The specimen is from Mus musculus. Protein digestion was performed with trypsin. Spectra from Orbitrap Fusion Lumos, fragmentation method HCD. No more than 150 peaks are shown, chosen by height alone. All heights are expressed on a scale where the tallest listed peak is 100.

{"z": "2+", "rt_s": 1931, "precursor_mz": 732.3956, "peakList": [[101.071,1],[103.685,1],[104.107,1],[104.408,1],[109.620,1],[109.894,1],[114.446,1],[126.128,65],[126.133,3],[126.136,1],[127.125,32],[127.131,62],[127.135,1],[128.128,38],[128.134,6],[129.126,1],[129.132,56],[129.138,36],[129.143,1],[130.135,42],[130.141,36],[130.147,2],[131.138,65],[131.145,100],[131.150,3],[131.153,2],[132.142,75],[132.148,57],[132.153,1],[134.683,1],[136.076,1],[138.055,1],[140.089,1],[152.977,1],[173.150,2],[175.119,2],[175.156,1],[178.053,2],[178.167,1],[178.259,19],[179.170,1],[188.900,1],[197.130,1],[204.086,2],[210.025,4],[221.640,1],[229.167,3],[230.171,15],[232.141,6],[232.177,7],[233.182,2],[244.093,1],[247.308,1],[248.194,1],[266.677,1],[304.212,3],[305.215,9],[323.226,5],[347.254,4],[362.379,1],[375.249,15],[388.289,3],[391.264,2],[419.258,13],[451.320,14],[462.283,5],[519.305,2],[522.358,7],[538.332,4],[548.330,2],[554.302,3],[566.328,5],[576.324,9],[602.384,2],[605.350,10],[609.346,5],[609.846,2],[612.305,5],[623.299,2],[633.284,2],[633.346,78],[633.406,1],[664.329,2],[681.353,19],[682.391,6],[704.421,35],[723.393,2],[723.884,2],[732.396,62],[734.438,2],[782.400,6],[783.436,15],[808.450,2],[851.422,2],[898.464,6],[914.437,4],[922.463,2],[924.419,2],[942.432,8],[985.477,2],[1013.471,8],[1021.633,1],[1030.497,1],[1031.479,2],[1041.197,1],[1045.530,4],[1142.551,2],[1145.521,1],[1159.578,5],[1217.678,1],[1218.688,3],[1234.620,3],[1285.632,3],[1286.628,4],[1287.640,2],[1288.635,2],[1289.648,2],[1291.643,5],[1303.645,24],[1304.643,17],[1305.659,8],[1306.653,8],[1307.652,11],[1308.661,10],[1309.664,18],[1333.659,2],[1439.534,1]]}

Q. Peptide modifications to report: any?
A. The answer is yes: a TMTpro tag on the N-terminus, carbamidomethylation on C5 and a TMTpro tag on K7.

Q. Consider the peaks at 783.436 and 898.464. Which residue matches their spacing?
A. The gap equals 115.028 and corresponds to aspartate (D), which has a residue mass of 115.027.

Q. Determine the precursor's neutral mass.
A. Neutral mass: 1462.777 Da; formula: (m/z − 1.00728) × 2.

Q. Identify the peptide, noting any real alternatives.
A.
1) (+304.21)-NFDTC(+57.02)AK(+304.21) (0.99)

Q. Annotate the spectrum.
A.
126.13: reporter ion
126.13: reporter ion
126.14: reporter ion
127.13: reporter ion
127.13: reporter ion
127.14: reporter ion
128.13: reporter ion
128.13: reporter ion
129.13: reporter ion
129.13: reporter ion
129.14: reporter ion
129.14: reporter ion
130.14: reporter ion
130.14: reporter ion
130.15: reporter ion
131.14: reporter ion
131.15: reporter ion
131.15: reporter ion
132.14: reporter ion
132.15: reporter ion
132.15: reporter ion
305.22: cleaved tag
391.26: a1+
419.26: b1+
451.32: y1+
522.36: y2+
538.33: a2+
566.33: b2+
664.33: b3-NH3+
681.35: b3+
682.39: y3+
723.39: p-H2O++
723.88: p-NH3++
732.40: p++
782.40: b4+
783.44: y4+
898.46: y5+
914.44: a5+
924.42: b5-H2O+
942.43: b5+
985.48: a6+
1013.47: b6+
1045.53: y6+

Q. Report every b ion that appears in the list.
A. b1, b2, b3, b4, b5 and b6.